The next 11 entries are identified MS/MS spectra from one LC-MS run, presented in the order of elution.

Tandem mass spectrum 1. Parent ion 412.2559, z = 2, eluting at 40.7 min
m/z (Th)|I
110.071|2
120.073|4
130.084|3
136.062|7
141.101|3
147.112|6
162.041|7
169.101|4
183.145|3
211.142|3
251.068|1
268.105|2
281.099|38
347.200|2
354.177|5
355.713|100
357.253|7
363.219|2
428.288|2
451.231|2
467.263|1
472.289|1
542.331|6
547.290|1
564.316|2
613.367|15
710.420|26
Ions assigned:
- 147.112: y1 +K
- 357.253: y3 +PL
- 428.288: y4 +A
- 542.331: y5 +N
- 613.367: y6 +A
- 710.420: y7 +P
- 355.713: y7(2+)
- 211.142: b2 +IP
- 467.263: b5 +ANA
- 564.316: b6 +P
- 130.084: y1-NH3
- 347.200: y7-NH3(2+)
- 547.290: b6-NH3
- 354.177: int(PANA)
- 451.231: int(PANAP)
ID: IPANAPLK
How sure: 99%
Also possible: nothing close
Modifications: none
Chemical formula: C38H66N10O10
Backbone bonds with an ion: 7 of 7

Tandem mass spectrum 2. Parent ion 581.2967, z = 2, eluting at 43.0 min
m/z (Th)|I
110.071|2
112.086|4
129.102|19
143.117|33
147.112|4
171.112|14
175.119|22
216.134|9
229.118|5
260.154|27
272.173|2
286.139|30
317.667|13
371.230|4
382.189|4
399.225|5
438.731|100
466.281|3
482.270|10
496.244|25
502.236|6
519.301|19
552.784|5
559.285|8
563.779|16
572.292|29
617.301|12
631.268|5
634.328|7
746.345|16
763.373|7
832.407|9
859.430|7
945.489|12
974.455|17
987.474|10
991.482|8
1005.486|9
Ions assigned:
- 175.119: y1 +R
- 519.301: y4 +TSR
- 634.328: y5 +D
- 317.667: y5(2+)
- 763.373: y6 +E
- 382.189: y6(2+)
- 438.731: y7(2+) +L
- 991.482: y8 +D
- 496.244: y8(2+)
- 552.784: y9(2+) +I
- 171.112: b2 +GI
- 286.139: b3 +D
- 399.225: b4 +L
- 987.474: b9
- 617.301: y5-NH3
- 746.345: y6-NH3
- 859.430: y7-NH3
- 974.455: y8-NH3
- 143.117: a2
- 371.230: a4
- 572.292: parent-H2O(2+)
- 229.118: int(ID)
- 112.086: Imm-R-NH3
ID: GIDLEDTSRR
How sure: 99%
Also possible: nothing close
Modifications: none
Chemical formula: C46H80N16O19
Backbone bonds with an ion: 7 of 9

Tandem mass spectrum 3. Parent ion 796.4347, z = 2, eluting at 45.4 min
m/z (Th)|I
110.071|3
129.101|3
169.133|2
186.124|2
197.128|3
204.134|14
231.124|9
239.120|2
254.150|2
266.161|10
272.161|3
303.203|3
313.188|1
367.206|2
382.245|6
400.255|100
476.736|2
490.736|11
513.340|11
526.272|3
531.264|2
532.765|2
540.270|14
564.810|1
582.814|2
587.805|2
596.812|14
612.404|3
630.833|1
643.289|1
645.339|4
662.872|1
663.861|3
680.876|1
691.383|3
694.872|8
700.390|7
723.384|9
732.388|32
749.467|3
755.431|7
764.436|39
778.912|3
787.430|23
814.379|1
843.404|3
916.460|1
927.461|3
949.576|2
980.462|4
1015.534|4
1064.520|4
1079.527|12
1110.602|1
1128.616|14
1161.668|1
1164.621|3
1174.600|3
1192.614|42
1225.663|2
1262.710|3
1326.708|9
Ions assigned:
- 204.134: y2 +GK
- 303.203: y3 +V
- 400.255: y4 +P
- 513.340: y5 +I
- 612.404: y6 +V
- 749.467: y7 +H
- 949.576: y9 +SL
- 1225.663: y11 +M[Oxidation]E
- 1326.708: y12 +T
- 663.861: y12(2+)
- 732.388: y13(2+) +H
- 266.161: b2 +KH
- 367.206: b3 +T
- 643.289: b5 +M[Oxidation]E
- 843.404: b7 +SL
- 980.462: b8 +H
- 490.736: b8(2+)
- 1079.527: b9 +V
- 540.270: b9(2+)
- 1192.614: b10 +I
- 596.812: b10(2+)
- 645.339: b11(2+) +P
- 694.872: b12(2+) +V
- 723.384: b13(2+) +G
- 129.101: y1-H2O
- 186.124: y2-H2O
- 382.245: y4-H2O
- 1161.668: y11-CH4SO
- 1262.710: y12-CH4SO
- 700.390: y13-CH4SO(2+)
- 916.460: b8-CH4SO
- 1015.534: b9-CH4SO
- 531.264: b9-H2O(2+)
- 1128.616: b10-CH4SO
- 1174.600: b10-H2O
- 587.805: b10-H2O(2+)
- 1164.621: a10
- 764.436: parent-CH4SO(2+)
- 787.430: parent-H2O(2+)
- 169.133: int(PV-CO)
- 197.128: int(PV)
- 254.150: int(PVG)
- 110.071: Imm-H
ID: KHTM[Oxidation]ESLHVIPVGK
How sure: 99%
Also possible: nothing close
Modifications: oxidation on M4
Chemical formula: C70H118N20O20S
Backbone bonds with an ion: 11 of 13

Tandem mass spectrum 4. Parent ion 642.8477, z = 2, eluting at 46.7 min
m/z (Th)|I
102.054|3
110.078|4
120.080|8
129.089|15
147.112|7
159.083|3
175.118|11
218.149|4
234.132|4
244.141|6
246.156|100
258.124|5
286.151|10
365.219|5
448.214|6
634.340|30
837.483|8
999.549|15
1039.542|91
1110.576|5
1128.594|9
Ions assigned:
- 175.118: y1 +R
- 246.156: y2 +A
- 448.214: y4 +SD
- 999.549: y9
- 1128.594: y10 +E
- 286.151: b2 +RE
- 837.483: b7
- 1039.542: b9 +SD
- 1110.576: b10 +A
- 634.340: parent-NH3(2+)
- 102.054: Imm-E
ID: REPLIVESDAR
How sure: 99%
Also possible: nothing close
Modifications: none
Chemical formula: C54H93N17O19
Backbone bonds with an ion: 5 of 10

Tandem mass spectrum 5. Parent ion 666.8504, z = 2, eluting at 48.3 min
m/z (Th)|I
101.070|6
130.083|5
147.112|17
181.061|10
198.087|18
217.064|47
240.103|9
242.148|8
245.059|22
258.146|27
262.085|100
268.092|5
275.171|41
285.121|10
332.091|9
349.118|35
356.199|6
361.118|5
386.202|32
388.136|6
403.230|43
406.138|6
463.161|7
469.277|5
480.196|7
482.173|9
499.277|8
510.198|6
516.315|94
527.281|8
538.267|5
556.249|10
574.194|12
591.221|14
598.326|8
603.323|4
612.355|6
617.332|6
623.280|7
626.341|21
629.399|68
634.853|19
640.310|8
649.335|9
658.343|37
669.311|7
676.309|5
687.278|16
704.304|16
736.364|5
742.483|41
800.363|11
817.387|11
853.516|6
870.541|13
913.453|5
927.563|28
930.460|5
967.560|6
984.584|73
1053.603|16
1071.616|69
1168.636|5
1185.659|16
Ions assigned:
- 147.112: y1 +K
- 275.171: y2 +Q
- 403.230: y3 +Q
- 516.315: y4 +L
- 629.399: y5 +I
- 742.483: y6 +I
- 870.541: y7 +Q
- 927.563: y8 +G
- 984.584: y9 +G
- 1071.616: y10 +S
- 1185.659: y11 +N
- 262.085: b2 +M[Oxidation]N
- 349.118: b3 +S
- 406.138: b4 +G
- 463.161: b5 +G
- 591.221: b6 +Q
- 704.304: b7 +I
- 817.387: b8 +I
- 258.146: y2-NH3
- 386.202: y3-NH3
- 853.516: y7-NH3
- 967.560: y9-NH3
- 1053.603: y10-H2O
- 1168.636: y11-NH3
- 198.087: b2-CH4SO
- 245.059: b2-NH3
- 285.121: b3-CH4SO
- 332.091: b3-NH3
- 574.194: b6-NH3
- 640.310: b7-CH4SO
- 687.278: b7-NH3
- 800.363: b8-NH3
- 913.453: b9-NH3
- 676.309: a7
- 634.853: parent-CH4SO(2+)
- 658.343: parent-NH3(2+)
- 242.148: int(QI)
- 101.070: Imm-Q
ID: M[Oxidation]NSGGQIILQQK
How sure: 99%
Also possible: nothing close
Modifications: oxidation on M1
Chemical formula: C55H97N17O19S
Backbone bonds with an ion: 11 of 11

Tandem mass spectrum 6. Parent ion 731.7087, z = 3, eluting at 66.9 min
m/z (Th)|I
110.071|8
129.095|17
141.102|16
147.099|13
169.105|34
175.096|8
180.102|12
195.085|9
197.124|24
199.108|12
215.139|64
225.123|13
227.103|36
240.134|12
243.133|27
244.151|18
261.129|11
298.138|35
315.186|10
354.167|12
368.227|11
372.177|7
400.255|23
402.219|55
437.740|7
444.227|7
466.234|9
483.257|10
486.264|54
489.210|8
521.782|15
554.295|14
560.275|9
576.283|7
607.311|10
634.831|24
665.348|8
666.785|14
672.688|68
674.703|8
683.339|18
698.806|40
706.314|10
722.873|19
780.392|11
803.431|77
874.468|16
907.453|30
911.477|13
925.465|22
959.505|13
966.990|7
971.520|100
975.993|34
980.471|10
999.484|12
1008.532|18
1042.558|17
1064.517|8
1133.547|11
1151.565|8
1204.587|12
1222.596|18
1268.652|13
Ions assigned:
- 607.311: y5
- 803.431: y7 +PV
- 402.219: y7(2+)
- 874.468: y8 +A
- 437.740: y8(2+)
- 971.520: y9 +P
- 486.264: y9(2+)
- 1042.558: y10 +A
- 521.782: y10(2+)
- 1268.652: y12 +PE
- 634.831: y12(2+)
- 911.477: y18(2+)
- 975.993: y19(2+) +E
- 243.133: b2 +EI
- 372.177: b3 +E
- 925.465: b9
- 1151.565: b11 +PE
- 576.283: b11(2+)
- 1222.596: b12 +A
- 966.990: y19-H2O(2+)
- 225.123: b2-H2O
- 354.167: b3-H2O
- 907.453: b9-H2O
- 1133.547: b11-H2O
- 1204.587: b12-H2O
- 215.139: a2
- 199.108: int(PE-CO)
- 227.103: int(PE)
- 240.134: int(PAA)
- 298.138: int(APE)
- 368.227: int(KPAA)
- 466.234: int(PAAPE)
- 560.275: int(PVYEA)
ID: EIEADKPAAPEAPAPVYEAPK
How sure: 90%
Also possible: nothing close
Modifications: none
Chemical formula: C99H153N23O33
Backbone bonds with an ion: 8 of 20

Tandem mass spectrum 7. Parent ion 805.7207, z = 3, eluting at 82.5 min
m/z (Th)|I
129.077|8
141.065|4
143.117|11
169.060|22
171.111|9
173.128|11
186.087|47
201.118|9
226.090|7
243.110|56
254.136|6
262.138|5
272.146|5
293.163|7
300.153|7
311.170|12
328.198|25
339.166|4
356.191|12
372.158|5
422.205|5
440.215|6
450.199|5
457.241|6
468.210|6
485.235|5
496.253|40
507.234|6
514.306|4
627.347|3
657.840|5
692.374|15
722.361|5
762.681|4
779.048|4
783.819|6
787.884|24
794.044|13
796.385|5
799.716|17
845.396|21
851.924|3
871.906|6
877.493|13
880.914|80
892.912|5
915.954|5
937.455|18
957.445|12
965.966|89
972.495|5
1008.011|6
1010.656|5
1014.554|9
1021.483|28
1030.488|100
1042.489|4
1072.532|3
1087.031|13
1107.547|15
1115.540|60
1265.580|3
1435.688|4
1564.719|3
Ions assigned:
- 262.138: y2 +DK
- 496.253: y4 +PH
- 692.374: y6 +PV
- 877.493: y8 +GK
- 1014.554: y9 +H
- 657.840: y11(2+) +NW
- 722.361: y12(2+) +E
- 787.884: y13(2+) +M
- 845.396: y14(2+) +D
- 880.914: y15(2+) +A
- 937.455: y16(2+) +I
- 965.966: y17(2+) +G
- 1030.488: y18(2+) +E
- 1087.031: y19(2+) +I
- 1115.540: y20(2+) +G
- 186.087: b2 +GQ
- 243.110: b3 +G
- 356.191: b4 +I
- 485.235: b5 +E
- 871.906: y15-H2O(2+)
- 957.445: y17-NH3(2+)
- 1021.483: y18-H2O(2+)
- 169.060: b2-NH3
- 339.166: b4-NH3
- 468.210: b5-NH3
- 328.198: a4
- 457.241: a5
- 799.716: parent-H2O(3+)
- 300.153: int(GIE)
ID: GQGIEGIADMENWHGKPVPHDK
How sure: 99%
Also possible: nothing close
Modifications: none
Chemical formula: C105H159N31O33S
Backbone bonds with an ion: 15 of 21

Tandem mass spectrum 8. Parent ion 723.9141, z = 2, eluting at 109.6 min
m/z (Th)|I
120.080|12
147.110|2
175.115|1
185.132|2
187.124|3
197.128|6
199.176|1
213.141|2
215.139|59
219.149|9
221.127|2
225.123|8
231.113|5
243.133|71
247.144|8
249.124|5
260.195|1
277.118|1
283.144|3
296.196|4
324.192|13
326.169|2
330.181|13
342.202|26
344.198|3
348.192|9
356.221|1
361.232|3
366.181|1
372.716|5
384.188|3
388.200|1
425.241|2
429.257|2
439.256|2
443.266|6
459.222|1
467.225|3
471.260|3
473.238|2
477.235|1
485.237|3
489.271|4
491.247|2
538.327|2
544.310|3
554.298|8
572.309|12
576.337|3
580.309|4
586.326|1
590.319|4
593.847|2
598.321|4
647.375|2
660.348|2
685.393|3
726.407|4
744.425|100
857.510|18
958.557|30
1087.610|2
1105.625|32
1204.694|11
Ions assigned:
- 147.110: y1 +K
- 260.195: y2 +L
- 576.337: y5 +NTT
- 647.375: y6 +A
- 324.192: y6(2+)
- 744.425: y7 +P
- 372.716: y7(2+)
- 857.510: y8 +I
- 429.257: y8(2+)
- 958.557: y9 +T
- 1105.625: y10 +F
- 1204.694: y11 +V
- 243.133: b2 +EI
- 342.202: b3 +V
- 489.271: b4 +F
- 590.319: b5 +T
- 1087.610: y10-H2O
- 544.310: y10-H2O(2+)
- 593.847: y11-H2O(2+)
- 225.123: b2-H2O
- 471.260: b4-H2O
- 572.309: b5-H2O
- 685.393: b6-H2O
- 215.139: a2
- 219.149: int(VF-CO)
- 221.127: int(FT-CO)
- 231.113: int(FT-H2O)
- 247.144: int(VF)
- 249.124: int(FT)
- 330.181: int(VFT-H2O)
- 348.192: int(VFT)
- 384.188: int(PANT)
- 485.237: int(PANTT)
- 598.321: int(PANTTL)
- 120.080: Imm-F
ID: EIVFTIPANTTLK
How sure: 99%
Also possible: nothing close
Modifications: none
Chemical formula: C67H111N15O20
Backbone bonds with an ion: 9 of 12

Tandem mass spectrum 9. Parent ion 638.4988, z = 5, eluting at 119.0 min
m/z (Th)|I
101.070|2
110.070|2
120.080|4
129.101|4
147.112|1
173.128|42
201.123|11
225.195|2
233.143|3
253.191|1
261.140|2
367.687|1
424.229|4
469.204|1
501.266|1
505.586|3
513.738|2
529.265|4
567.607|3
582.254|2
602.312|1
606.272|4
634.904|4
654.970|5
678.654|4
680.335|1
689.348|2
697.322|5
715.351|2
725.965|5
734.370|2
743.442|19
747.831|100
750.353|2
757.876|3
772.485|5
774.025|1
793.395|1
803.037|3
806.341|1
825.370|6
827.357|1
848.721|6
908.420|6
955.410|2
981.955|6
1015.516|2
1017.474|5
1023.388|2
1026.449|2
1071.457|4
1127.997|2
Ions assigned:
- 147.112: y1 +K
- 606.272: y6
- 734.370: y7 +K
- 367.687: y7(2+)
- 424.229: y8(2+) +L
- 689.348: y13(2+)
- 757.876: y14(2+) +H
- 505.586: y14(3+)
- 793.395: y15(2+) +A
- 529.265: y15(3+)
- 567.607: y16(3+) +D
- 908.420: y17(2+) +D
- 981.955: y18(2+) +F
- 654.970: y18(3+)
- 1017.474: y19(2+) +A
- 678.654: y19(3+)
- 750.353: y21(3+) +SQ
- 774.025: y22(3+) +A
- 803.037: y23(3+) +S
- 848.721: y24(3+) +H
- 201.123: b2 +TV
- 129.101: y1-H2O
- 680.335: y13-H2O(2+)
- 173.128: a2
- 101.070: Imm-Q
- 110.070: Imm-H
- 120.080: Imm-F
ID: TVSDLEHSASQAFDDAHQTATELKDEASGK
How sure: 99%
Also possible: nothing close
Modifications: none
Chemical formula: C132H206N38O54
Backbone bonds with an ion: 16 of 29

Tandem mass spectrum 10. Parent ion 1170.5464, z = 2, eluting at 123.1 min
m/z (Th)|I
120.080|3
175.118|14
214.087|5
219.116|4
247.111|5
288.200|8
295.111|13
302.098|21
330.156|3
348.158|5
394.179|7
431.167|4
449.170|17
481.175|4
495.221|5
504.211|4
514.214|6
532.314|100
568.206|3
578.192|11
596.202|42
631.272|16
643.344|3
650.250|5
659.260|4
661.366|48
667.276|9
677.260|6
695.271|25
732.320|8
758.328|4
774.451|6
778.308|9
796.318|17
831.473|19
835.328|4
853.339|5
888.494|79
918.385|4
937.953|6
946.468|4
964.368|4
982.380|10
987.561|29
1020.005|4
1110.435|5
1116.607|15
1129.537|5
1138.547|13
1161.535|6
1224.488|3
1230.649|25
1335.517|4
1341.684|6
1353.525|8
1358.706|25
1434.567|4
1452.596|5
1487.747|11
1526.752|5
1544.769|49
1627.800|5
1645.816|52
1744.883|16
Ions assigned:
- 175.118: y1 +R
- 288.200: y2 +L
- 661.366: y5 +EPF
- 774.451: y6 +I
- 831.473: y7 +G
- 888.494: y8 +G
- 987.561: y9 +V
- 1116.607: y10 +E
- 1230.649: y11 +N
- 1358.706: y12 +Q
- 1487.747: y13 +E
- 1544.769: y14 +G
- 1645.816: y15 +T
- 1744.883: y16 +V
- 946.468: y17(2+) +M[Oxidation]
- 1020.005: y18(2+) +F
- 302.098: b3 +DGE
- 449.170: b4 +F
- 596.202: b5 +M[Oxidation]
- 695.271: b6 +V
- 796.318: b7 +T
- 853.339: b8 +G
- 982.380: b9 +E
- 1110.435: b10 +Q
- 1224.488: b11 +N
- 1353.525: b12 +E
- 1452.596: b13 +V
- 1341.684: y12-NH3
- 1526.752: y14-H2O
- 1627.800: y15-H2O
- 937.953: y17-NH3(2+)
- 578.192: b5-H2O
- 631.272: b6-CH4SO
- 677.260: b6-H2O
- 732.320: b7-CH4SO
- 778.308: b7-H2O
- 835.328: b8-H2O
- 918.385: b9-CH4SO
- 964.368: b9-H2O
- 1335.517: b12-H2O
- 568.206: a5
- 667.276: a6
- 1138.547: parent-CH4SO(2+)
- 1161.535: parent-H2O(2+)
- 219.116: int(M[Oxidation]V-CO)
- 247.111: int(M[Oxidation]V)
- 295.111: int(FM[Oxidation])
- 348.158: int(M[Oxidation]VT)
- 394.179: int(FM[Oxidation]V)
- 481.175: int(GEFM[Oxidation])
- 120.080: Imm-F
ID: DGEFM[Oxidation]VTGEQNEVGGIEPFLR
How sure: 99%
Also possible: nothing close
Modifications: oxidation on M5
Chemical formula: C101H154N26O36S
Backbone bonds with an ion: 16 of 20

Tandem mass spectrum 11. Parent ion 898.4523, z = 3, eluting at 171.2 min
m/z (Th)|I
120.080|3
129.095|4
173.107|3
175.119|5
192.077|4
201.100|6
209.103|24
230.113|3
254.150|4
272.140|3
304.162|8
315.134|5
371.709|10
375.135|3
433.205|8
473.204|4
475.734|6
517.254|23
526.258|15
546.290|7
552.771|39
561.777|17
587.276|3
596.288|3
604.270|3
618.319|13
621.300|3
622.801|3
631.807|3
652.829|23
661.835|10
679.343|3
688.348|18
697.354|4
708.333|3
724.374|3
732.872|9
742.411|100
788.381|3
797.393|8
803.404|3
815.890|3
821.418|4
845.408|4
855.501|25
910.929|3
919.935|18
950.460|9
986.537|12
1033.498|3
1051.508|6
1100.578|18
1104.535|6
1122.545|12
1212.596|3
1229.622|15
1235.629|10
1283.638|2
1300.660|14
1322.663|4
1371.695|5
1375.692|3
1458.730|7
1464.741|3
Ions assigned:
- 175.119: y1 +R
- 304.162: y2 +E
- 433.205: y3 +E
- 546.290: y4 +L
- 742.411: y6 +PV
- 371.709: y6(2+)
- 855.501: y7 +I
- 986.537: y8 +M
- 1100.578: y9 +N
- 1229.622: y10 +E
- 1300.660: y11 +A
- 1371.695: y12 +A
- 1458.730: y13 +S
- 209.103: b2 +AH
- 621.300: b6
- 708.333: b7 +S
- 821.418: b8 +L
- 950.460: b9 +E
- 475.734: b9(2+)
- 1051.508: b10 +T
- 526.258: b10(2+)
- 1122.545: b11 +A
- 561.777: b11(2+)
- 1235.629: b12 +L
- 618.319: b12(2+)
- 1322.663: b13 +S
- 661.835: b13(2+)
- 697.354: b14(2+) +A
- 1464.741: b15 +A
- 732.872: b15(2+)
- 797.393: b16(2+) +E
- 919.935: b18(2+) +NM
- 1212.596: y10-NH3
- 1283.638: y11-NH3
- 803.404: b8-H2O
- 1033.498: b10-H2O
- 517.254: b10-H2O(2+)
- 1104.535: b11-H2O
- 552.771: b11-H2O(2+)
- 652.829: b13-H2O(2+)
- 1375.692: b14-H2O
- 688.348: b14-H2O(2+)
- 788.381: b16-H2O(2+)
- 845.408: b17-H2O(2+)
- 910.929: b18-H2O(2+)
- 230.113: int(SAA)
- 375.135: int(ENM)
ID: AHPSVESLETALSAAENMIPVLEER
How sure: 99%
Also possible: nothing close
Modifications: none
Chemical formula: C115H189N31O41S
Backbone bonds with an ion: 19 of 24

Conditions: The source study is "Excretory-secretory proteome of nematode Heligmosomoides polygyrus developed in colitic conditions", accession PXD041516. organism=Heligmosomoides polygyrus bakeri. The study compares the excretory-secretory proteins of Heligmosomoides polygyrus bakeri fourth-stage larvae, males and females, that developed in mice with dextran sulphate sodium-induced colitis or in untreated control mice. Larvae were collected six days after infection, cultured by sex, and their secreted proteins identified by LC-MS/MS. Experimental condition: material: excretory-secretory products; time: L4 stage (6 days post infection). Cleaved with trypsin. These spectra were measured on LTQ Orbitrap Elite.